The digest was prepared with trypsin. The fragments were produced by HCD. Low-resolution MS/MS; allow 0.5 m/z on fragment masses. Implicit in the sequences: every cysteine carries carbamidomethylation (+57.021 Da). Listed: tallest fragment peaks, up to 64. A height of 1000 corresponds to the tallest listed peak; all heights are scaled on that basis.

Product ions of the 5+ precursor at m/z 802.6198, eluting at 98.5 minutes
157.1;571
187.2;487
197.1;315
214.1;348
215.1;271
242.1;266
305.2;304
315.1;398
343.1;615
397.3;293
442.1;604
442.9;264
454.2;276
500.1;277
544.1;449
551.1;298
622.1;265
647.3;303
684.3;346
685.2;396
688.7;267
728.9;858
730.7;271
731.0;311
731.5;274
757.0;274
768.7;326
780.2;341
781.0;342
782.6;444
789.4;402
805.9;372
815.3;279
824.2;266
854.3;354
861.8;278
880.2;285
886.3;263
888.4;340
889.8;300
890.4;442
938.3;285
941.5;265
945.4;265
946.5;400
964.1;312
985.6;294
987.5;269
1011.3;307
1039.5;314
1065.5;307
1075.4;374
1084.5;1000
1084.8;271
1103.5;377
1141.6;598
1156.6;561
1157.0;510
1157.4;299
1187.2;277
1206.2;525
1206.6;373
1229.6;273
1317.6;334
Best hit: not identified
Observed mass: 4008.063 Da